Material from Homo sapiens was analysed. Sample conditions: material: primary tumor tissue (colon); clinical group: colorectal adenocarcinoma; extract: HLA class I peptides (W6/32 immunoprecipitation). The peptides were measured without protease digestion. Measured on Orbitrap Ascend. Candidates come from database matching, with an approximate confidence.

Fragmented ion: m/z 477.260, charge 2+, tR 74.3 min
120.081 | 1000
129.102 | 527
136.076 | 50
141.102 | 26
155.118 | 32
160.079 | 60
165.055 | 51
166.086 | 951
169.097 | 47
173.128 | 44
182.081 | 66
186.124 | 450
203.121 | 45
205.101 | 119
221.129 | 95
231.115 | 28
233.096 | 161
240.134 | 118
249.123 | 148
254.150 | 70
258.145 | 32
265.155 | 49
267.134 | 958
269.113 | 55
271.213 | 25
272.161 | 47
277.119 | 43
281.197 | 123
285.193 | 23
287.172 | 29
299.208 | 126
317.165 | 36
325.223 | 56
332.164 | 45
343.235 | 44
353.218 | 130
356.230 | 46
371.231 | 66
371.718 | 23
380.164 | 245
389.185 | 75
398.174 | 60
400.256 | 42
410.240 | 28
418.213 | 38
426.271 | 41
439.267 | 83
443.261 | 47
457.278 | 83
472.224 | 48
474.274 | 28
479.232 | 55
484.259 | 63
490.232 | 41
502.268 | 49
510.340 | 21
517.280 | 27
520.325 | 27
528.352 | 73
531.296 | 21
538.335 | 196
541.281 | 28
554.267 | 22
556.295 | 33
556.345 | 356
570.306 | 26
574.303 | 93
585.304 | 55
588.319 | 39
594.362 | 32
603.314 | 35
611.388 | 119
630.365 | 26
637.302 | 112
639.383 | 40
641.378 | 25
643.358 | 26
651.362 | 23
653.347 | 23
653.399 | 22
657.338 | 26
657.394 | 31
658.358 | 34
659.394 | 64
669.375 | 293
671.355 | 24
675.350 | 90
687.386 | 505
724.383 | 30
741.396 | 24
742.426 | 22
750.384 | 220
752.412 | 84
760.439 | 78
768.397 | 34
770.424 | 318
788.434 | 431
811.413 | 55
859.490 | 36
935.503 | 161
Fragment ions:
y1 +F 166.086
y2 +T 267.134
y3 +M 398.174
y7 768.397
b2 +GK 186.124
b3 +I 299.208
b4 +G 356.230
b5 +T 457.278
b6 +V 556.345
b7 +M 687.386
b8 +T 788.434
y2-H2O 249.123
y3-H2O 380.164
y4-H2O 479.232
y6-H2O 637.302
y7-H2O 750.384
b2-NH3 169.097
b3-H2O 281.197
b5-H2O 439.267
b6-H2O 538.335
b7-H2O 669.375
b8-H2O 770.424
a3 271.213
a6 528.352
a7 659.394
a8 760.439
int. VM-CO 203.121
int. MT-CO 205.101
int. VM 231.115
int. MT 233.096
int. GTV-H2O 240.134
int. IGT-H2O 254.150
int. GTV 258.145
int. IGT 272.161
int. TVM 332.164
int. IGTV 371.231
int. GTVM 389.185
int. KIGT 400.256
imm(F) 120.081
Peptide matches: {"GKIGTVMTF": "almost certain"}
PTMs: none
Molecular formula: C43H72N10O12S
Intensity explained: 71%
Source protein: D-dopachrome decarboxylase (DDT, P30046)
Position in protein: 109-117